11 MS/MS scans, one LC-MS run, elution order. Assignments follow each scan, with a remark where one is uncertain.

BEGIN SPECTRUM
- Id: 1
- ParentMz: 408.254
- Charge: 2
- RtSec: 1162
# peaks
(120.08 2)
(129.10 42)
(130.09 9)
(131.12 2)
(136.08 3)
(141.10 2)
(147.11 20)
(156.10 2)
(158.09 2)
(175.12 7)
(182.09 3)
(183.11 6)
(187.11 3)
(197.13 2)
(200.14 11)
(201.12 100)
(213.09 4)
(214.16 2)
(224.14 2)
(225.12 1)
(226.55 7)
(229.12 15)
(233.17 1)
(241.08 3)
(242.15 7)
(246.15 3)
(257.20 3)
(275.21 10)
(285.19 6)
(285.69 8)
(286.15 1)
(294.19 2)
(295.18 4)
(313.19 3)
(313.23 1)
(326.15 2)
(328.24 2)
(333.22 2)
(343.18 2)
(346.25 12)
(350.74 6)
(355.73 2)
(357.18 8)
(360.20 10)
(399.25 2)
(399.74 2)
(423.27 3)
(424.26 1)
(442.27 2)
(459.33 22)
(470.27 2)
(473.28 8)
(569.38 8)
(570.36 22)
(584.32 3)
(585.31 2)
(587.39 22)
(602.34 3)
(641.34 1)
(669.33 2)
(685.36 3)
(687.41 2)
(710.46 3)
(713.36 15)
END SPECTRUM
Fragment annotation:
m/z 147.11: y1
m/z 275.21: y2
m/z 346.25: y3
m/z 459.33: y4
m/z 587.39: y5
m/z 350.74: y6 2+
m/z 229.12: b2
m/z 357.18: b3
m/z 470.27: b4
m/z 129.10: y1-H2O
m/z 130.09: y1-NH3
m/z 257.20: y2-H2O
m/z 328.24: y3-H2O
m/z 570.36: y5-NH3
m/z 285.69: y5-NH3 2+
m/z 201.12: a2
m/z 442.27: a4
m/z 399.25: p-H2O 2+
m/z 399.74: p-NH3 2+
m/z 200.14: int. AK
m/z 214.16: int. LQ-CO
m/z 242.15: int. LQ
m/z 313.19: int. QLA
m/z 313.23: int. LAK
Proposed peptide: DLQLAKK (99%)
Mods: none
Explained intensity: 70%
Order taken from the database: none

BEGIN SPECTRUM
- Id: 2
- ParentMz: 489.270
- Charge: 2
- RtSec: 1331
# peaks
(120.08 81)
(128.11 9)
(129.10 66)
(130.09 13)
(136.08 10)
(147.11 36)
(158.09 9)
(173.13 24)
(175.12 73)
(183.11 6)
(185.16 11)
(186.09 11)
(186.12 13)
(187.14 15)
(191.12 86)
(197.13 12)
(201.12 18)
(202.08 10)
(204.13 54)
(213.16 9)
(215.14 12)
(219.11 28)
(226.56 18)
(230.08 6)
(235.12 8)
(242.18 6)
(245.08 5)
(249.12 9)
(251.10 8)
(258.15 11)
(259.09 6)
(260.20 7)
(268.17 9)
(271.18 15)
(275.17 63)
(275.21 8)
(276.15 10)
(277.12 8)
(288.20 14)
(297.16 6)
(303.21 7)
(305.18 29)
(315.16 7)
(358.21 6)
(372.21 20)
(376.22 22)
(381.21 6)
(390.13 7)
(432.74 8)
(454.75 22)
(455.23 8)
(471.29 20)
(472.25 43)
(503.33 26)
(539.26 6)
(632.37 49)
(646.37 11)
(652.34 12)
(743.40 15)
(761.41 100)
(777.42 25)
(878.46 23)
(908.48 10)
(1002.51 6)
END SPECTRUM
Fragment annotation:
m/z 147.11: y1
m/z 275.21: y2
m/z 646.37: y5
m/z 777.42: y6
m/z 878.46: y7
m/z 201.12: b2
m/z 129.10: y1-H2O
m/z 130.09: y1-NH3
m/z 183.11: b2-H2O
m/z 173.13: a2
Proposed peptide: VTMEELKK (90%)
Mods: none
Explained intensity: 18%
Order taken from the database: E4-L6

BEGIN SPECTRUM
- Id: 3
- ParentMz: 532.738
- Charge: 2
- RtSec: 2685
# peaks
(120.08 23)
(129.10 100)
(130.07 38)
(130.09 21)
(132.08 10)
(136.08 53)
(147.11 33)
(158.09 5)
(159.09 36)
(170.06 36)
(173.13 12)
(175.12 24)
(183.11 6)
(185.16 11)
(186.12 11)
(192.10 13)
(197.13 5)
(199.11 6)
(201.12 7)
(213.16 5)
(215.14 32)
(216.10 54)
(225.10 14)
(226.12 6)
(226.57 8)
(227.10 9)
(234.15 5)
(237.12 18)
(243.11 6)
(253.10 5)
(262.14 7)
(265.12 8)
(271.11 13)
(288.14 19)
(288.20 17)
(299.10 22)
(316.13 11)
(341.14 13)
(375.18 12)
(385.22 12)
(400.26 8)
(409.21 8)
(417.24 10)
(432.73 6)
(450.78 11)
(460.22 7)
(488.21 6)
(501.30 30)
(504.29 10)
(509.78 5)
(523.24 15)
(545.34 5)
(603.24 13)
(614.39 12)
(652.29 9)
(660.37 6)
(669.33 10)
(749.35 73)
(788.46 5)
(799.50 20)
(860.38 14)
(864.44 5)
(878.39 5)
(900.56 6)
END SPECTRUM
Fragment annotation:
m/z 147.11: y1
m/z 262.14: y2
m/z 409.21: y3
m/z 652.29: y5
m/z 749.35: y6
m/z 375.18: y6 2+
m/z 878.39: y7
m/z 316.13: b2
m/z 129.10: y1-H2O
m/z 130.09: y1-NH3
m/z 860.38: y7-H2O
m/z 288.14: a2
m/z 341.14: int. PEN
m/z 603.24: int. PENFD
m/z 120.08: immonium F
m/z 159.09: immonium W
Proposed peptide: WEPENFDK (99%)
Mods: none
Explained intensity: 38%
Order taken from the database: E4-N5

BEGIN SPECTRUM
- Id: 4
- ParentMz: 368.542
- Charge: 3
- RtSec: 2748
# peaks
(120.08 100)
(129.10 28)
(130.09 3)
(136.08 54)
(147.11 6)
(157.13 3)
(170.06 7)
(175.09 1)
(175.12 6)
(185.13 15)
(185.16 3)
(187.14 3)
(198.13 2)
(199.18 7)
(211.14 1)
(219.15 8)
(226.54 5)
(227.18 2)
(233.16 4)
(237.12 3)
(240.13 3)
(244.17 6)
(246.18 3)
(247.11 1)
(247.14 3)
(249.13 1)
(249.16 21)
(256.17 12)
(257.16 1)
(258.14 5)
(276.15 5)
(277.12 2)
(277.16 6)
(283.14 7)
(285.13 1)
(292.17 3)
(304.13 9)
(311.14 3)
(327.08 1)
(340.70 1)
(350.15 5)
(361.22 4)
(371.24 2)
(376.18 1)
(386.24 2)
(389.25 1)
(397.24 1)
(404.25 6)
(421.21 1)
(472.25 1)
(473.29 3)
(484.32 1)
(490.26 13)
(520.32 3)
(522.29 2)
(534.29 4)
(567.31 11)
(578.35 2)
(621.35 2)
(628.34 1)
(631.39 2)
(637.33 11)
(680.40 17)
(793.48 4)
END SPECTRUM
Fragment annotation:
m/z 147.11: y1
m/z 680.40: y5
m/z 340.70: y5 2+
m/z 793.48: y6
m/z 397.24: y6 2+
m/z 311.14: b2
m/z 129.10: y1-H2O
m/z 130.09: y1-NH3
m/z 283.14: a2
m/z 240.13: int. KE-H2O
m/z 249.16: int. YI-CO
m/z 258.14: int. KE
m/z 277.16: int. YI
m/z 292.17: int. YK
m/z 421.21: int. YKE
m/z 534.29: int. IYKE
m/z 120.08: immonium F
m/z 136.08: immonium Y
Proposed peptide: FYIYKELK (80%)

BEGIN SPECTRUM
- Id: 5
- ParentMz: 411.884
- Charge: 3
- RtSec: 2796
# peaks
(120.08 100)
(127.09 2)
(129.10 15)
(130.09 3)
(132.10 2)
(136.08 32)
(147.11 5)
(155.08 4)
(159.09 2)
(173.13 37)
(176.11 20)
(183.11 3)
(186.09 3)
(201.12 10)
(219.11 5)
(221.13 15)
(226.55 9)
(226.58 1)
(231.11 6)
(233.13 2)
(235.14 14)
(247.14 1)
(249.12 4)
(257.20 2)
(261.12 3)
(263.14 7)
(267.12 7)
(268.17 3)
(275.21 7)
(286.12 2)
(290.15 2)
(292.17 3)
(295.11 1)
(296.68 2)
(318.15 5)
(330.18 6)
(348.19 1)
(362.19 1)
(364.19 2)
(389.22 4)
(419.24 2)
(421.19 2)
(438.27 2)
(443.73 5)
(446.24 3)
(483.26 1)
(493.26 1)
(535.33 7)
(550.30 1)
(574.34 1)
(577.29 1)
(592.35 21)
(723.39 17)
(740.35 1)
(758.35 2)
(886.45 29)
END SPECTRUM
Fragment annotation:
m/z 147.11: y1
m/z 275.21: y2
m/z 438.27: y3
m/z 535.33: y4
m/z 268.17: y4 2+
m/z 592.35: y5
m/z 296.68: y5 2+
m/z 723.39: y6
m/z 362.19: y6 2+
m/z 886.45: y7
m/z 443.73: y7 2+
m/z 493.26: y8 2+
m/z 249.12: b2
m/z 348.19: b3
m/z 129.10: y1-H2O
m/z 130.09: y1-NH3
m/z 257.20: y2-H2O
m/z 231.11: b2-H2O
m/z 330.18: b3-H2O
m/z 221.13: a2
m/z 127.09: int. GP-CO
m/z 155.08: int. GP
m/z 173.13: int. TV-CO
m/z 183.11: int. TV-H2O
m/z 201.12: int. TV
m/z 233.13: int. PY-CO
m/z 235.14: int. VY-CO
m/z 261.12: int. PY
m/z 263.14: int. VY
m/z 286.12: int. MGP
m/z 292.17: int. YK
m/z 318.15: int. GPY
m/z 364.19: int. TVY
m/z 389.22: int. PYK
m/z 446.24: int. GPYK
m/z 120.08: immonium F
m/z 136.08: immonium Y
Proposed peptide: FTVYMGPYKK (99%)
Mods: none
Explained intensity: 86%
Order taken from the database: F1-T2

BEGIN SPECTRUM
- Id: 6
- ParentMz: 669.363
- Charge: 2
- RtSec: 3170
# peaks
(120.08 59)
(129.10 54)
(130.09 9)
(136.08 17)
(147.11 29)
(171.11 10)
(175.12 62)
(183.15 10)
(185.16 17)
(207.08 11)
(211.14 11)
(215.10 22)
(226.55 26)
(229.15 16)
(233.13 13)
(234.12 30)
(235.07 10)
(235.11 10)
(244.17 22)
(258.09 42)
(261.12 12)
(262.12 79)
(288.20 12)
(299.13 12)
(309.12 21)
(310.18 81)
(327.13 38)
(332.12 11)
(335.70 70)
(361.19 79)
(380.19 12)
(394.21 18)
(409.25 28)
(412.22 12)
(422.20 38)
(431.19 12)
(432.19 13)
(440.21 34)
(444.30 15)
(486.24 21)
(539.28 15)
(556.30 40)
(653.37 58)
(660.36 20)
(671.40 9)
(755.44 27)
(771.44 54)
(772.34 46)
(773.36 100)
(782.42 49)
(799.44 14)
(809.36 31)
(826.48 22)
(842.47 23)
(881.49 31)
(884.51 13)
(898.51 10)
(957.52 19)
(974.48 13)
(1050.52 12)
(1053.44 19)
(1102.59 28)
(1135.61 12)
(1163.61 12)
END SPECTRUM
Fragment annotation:
m/z 175.12: y1
m/z 288.20: y2
m/z 444.30: y3
m/z 799.44: y6
m/z 898.51: y7
m/z 327.13: b4
m/z 440.21: b5
m/z 539.28: b6
m/z 1050.52: b10
m/z 1163.61: b11
m/z 653.37: y5-NH3
m/z 782.42: y6-NH3
m/z 881.49: y7-NH3
m/z 309.12: b4-H2O
m/z 422.20: b5-H2O
m/z 299.13: a4
m/z 412.22: a5
m/z 1135.61: a11
m/z 660.36: p-H2O 2+
Proposed peptide: [Gln->pyro-Glu]-QAGSLVEPERLR (99%)
Mods: cyclisation to pyroglutamate on the N-terminus
Explained intensity: 27%
Order taken from the database: Q1-S4, E7-E9

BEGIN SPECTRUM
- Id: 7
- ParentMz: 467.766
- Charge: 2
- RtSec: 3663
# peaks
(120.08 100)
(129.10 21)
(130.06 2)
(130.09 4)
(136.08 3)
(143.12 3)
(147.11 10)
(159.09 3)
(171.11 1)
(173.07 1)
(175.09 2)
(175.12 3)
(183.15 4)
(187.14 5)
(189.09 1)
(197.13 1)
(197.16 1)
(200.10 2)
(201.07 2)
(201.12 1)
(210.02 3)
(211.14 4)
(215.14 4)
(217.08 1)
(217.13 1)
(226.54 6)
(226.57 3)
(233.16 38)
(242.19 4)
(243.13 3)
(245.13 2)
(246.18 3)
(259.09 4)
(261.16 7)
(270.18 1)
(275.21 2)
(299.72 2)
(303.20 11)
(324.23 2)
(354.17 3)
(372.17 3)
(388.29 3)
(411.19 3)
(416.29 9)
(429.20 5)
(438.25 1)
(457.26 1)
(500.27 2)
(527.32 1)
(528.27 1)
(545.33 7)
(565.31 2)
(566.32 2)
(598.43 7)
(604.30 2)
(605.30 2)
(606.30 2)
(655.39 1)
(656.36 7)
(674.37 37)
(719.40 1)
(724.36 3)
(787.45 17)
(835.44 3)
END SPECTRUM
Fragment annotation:
m/z 147.11: y1
m/z 246.18: y2
m/z 303.20: y3
m/z 416.29: y4
m/z 545.33: y5
m/z 674.37: y6
m/z 787.45: y7
m/z 261.16: b2
m/z 129.10: y1-H2O
m/z 130.09: y1-NH3
m/z 527.32: y5-H2O
m/z 656.36: y6-H2O
m/z 233.16: a2
m/z 143.12: int. LG-CO
m/z 171.11: int. LG
m/z 215.14: int. LE-CO
m/z 243.13: int. LE
m/z 259.09: int. EE
m/z 270.18: int. LGV
m/z 354.17: int. LEE-H2O
m/z 372.17: int. LEE
m/z 429.20: int. EELG
m/z 120.08: immonium F
Proposed peptide: FLEELGVK (99%)
Mods: none
Explained intensity: 75%
Order taken from the database: none

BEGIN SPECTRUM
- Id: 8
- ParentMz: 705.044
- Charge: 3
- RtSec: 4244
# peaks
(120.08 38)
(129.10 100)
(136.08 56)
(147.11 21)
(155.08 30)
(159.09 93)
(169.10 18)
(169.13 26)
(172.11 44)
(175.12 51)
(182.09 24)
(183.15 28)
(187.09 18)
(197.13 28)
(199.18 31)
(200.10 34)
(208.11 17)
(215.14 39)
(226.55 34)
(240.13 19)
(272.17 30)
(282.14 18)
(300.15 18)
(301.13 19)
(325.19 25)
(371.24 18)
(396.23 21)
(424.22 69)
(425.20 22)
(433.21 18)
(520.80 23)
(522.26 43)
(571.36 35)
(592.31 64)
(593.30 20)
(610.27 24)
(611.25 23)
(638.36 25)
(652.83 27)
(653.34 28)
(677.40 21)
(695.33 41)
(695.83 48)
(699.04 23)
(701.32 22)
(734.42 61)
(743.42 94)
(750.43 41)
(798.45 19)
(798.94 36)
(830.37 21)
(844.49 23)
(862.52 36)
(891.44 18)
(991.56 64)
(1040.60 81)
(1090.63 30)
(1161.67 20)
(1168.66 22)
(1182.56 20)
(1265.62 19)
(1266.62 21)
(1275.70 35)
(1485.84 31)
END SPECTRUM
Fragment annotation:
m/z 175.12: y1
m/z 272.17: y2
m/z 371.24: y3
m/z 571.36: y5
m/z 734.42: y6
m/z 862.52: y7
m/z 991.56: y8
m/z 1090.63: y9
m/z 1161.67: y10
m/z 1275.70: y11
m/z 638.36: y11 2+
m/z 1485.84: y13
m/z 743.42: y13 2+
m/z 200.10: b2
m/z 798.45: y14-H2O 2+
m/z 798.94: y14-NH3 2+
m/z 182.09: b2-H2O
m/z 610.27: b5-H2O
m/z 611.25: b5-NH3
m/z 172.11: a2
m/z 699.04: p-H2O 3+
m/z 169.13: int. VP-CO
m/z 197.13: int. VP
m/z 282.14: int. AVE-H2O
m/z 300.15: int. AVE
m/z 301.13: int. WN
m/z 325.19: int. PIN
m/z 396.23: int. PINA
m/z 522.26: int. EKYT
m/z 136.08: immonium Y
m/z 159.09: immonium W
Proposed peptide: QAWNQPINAVEKYTVVPR (99%)
Mods: none
Explained intensity: 51%
Order taken from the database: Q1-A2, W3-Q5, P6-I7, T14-V15

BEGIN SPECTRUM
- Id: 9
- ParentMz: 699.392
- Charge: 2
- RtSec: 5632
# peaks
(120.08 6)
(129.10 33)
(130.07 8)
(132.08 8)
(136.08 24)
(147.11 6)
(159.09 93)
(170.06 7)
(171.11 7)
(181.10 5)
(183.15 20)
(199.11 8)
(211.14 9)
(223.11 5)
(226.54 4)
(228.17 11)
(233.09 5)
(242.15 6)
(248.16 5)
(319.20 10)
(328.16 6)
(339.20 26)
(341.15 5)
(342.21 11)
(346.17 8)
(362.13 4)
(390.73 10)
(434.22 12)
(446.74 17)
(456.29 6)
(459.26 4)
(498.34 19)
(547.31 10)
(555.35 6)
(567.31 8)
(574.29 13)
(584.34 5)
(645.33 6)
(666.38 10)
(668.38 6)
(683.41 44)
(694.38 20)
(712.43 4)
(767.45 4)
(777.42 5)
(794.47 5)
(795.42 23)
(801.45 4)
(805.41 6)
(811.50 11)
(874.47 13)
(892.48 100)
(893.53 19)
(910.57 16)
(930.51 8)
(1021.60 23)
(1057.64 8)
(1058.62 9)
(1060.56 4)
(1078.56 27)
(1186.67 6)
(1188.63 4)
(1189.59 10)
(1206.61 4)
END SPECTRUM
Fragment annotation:
m/z 498.34: y4
m/z 712.43: y6
m/z 811.50: y7
m/z 910.57: y8
m/z 1057.64: y9
m/z 341.15: b3
m/z 120.08: immonium F
Proposed peptide: DPQFVVVDPLLR (90%)
Mods: none
Explained intensity: 8%
Order taken from the database: D1-Q3, V7-D8, P9-R12
Another precursor seems to contribute: VKIDVQPLQWPTFLDATK (3+, m/z 700.39): y1 147.11, b2 228.17, y2 248.16, y3 319.20, y4 434.22, y5 547.31, b5 555.35, b6 683.41, y6 694.38, y7 795.42, y8 892.48, b9 1021.60, y9 1078.56, y10 1206.61

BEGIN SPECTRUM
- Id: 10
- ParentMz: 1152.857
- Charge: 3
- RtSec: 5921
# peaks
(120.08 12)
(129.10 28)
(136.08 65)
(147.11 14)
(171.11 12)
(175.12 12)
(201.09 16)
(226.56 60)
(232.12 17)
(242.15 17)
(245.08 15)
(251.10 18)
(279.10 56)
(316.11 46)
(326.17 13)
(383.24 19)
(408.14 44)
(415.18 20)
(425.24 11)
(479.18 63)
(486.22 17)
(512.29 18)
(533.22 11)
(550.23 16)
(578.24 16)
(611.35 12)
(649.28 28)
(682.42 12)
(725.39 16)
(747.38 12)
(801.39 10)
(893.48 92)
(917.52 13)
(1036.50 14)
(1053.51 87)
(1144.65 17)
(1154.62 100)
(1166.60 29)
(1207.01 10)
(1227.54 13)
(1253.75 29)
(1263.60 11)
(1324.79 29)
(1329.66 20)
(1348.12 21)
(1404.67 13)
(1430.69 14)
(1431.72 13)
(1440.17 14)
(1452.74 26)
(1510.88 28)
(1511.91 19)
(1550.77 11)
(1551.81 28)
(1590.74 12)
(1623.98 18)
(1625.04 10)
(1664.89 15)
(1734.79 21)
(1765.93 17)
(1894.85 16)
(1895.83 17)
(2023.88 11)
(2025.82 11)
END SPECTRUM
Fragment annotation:
m/z 147.11: y1
m/z 383.24: y3
m/z 512.29: y4
m/z 611.35: y5
m/z 725.39: y6
m/z 893.48: y8
m/z 1053.51: y9
m/z 1166.60: y10
m/z 1329.66: y11
m/z 1430.69: y12
m/z 1590.74: y13
m/z 1734.79: y15
m/z 1894.85: y16
m/z 2023.88: y17
m/z 1348.12: y23 2+
m/z 1404.67: y24 2+
m/z 1440.17: y25 2+
m/z 279.10: b2
m/z 408.14: b3
m/z 479.18: b4
m/z 578.24: b5
m/z 649.28: b6
m/z 129.10: y1-H2O
m/z 1036.50: y9-NH3
m/z 801.39: b8-H2O
m/z 251.10: a2
m/z 171.11: int. AV
m/z 201.09: int. EA
m/z 242.15: int. AVA
m/z 245.08: int. DE
m/z 316.11: int. DEA
m/z 415.18: int. DEAV
m/z 136.08: immonium Y
Proposed peptide: YDEAVAIGLLDC[Carbamidomethyl]IEC[Carbamidomethyl]GSC[Carbamidomethyl]TYIC[Carbamidomethyl]PANVEHVK (99%)
Mods: carbamidomethylation on C12, carbamidomethylation on C15, carbamidomethylation on C18 and carbamidomethylation on C22
Explained intensity: 59%
Order taken from the database: Y1-D2, G8-I13, G16-S17, P23-A24, H28-V29

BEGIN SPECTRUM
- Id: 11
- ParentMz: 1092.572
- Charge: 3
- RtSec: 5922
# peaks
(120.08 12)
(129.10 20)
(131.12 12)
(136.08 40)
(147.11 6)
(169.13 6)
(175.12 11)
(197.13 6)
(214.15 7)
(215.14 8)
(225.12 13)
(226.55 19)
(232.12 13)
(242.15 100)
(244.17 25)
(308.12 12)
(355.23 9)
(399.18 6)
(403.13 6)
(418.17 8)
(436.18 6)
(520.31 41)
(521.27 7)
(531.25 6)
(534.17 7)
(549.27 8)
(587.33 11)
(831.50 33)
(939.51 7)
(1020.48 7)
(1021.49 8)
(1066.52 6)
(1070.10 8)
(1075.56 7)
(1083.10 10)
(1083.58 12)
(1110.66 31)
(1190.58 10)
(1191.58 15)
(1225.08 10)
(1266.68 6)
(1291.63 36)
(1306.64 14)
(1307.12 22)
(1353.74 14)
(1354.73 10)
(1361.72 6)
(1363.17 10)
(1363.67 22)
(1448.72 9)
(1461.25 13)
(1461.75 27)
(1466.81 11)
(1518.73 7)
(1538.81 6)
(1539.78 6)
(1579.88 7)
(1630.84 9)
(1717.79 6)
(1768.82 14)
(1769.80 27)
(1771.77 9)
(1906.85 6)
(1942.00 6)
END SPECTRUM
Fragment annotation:
m/z 147.11: y1
m/z 1066.52: y10
m/z 1291.63: y12
m/z 1363.17: y25 2+
m/z 1461.25: y27 2+
m/z 242.15: b2
m/z 355.23: b3
m/z 129.10: y1-H2O
m/z 1518.73: y14-NH3
m/z 225.12: b2-NH3
m/z 214.15: a2
m/z 399.18: int. PVSD
m/z 120.08: immonium F
m/z 1363.67: y25 2+ isotope
m/z 1461.75: y27 2+ isotope
Proposed peptide: IQIPVSDIQSIVFKDGMIPQSGQEFSLNGK (60%)

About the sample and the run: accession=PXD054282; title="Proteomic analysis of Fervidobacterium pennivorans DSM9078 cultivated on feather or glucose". The sample analysed here came from Fervidobacterium pennivorans DSM 9078. Experimental condition: strain: DSM 9078; genome: CP003260. The proteins had been digested by trypsin. The peptides were measured on Orbitrap Exploris 480.